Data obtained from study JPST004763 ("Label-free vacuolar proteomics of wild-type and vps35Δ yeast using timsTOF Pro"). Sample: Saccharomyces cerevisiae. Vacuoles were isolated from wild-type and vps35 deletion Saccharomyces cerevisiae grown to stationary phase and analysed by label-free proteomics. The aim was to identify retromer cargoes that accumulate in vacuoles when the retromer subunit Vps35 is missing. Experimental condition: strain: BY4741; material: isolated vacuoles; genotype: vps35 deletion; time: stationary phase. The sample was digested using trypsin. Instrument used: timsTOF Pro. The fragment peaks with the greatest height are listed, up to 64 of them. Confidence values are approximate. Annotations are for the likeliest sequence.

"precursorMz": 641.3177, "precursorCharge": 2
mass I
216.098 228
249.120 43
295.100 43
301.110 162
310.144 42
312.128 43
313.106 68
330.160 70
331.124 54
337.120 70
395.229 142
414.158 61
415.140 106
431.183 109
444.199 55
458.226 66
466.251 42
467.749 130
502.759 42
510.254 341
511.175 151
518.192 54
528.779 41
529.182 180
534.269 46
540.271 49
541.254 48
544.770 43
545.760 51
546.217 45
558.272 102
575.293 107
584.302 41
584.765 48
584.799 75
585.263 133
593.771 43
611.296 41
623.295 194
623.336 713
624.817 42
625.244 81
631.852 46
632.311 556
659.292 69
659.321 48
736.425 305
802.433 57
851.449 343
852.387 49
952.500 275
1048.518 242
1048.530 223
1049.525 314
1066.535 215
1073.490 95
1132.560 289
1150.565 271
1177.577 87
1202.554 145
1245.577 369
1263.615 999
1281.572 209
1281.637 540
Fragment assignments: 216.10 b_2 | 312.13 b_3-H2O | 331.12 int. NTD | 395.23 y_3 | 414.16 b_4-NH3 | 431.18 b_4 | 467.75 y_8-H2O++ | 510.25 y_4 | 529.18 b_5-NH3 | 546.22 b_5 | 575.29 y_10-H2O++ | 584.30 y_10++ | 623.34 y_5 | 632.31 precursor-H2O++ | 659.29 b_6 | 736.43 y_6 | 851.45 y_7 | 952.50 y_8 | 1048.53 y_9-H2O | 1049.53 y_9-NH3 | 1066.54 y_9 | 1150.57 y_10-NH3 | 1281.64 precursor
Suggested sequence: NTNTDIIDTFK (99%)
PTMs: none
Calculated monoisotopic mass: 1280.6248 Da
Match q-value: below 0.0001
Order not fixed by the main ion series: T9-K11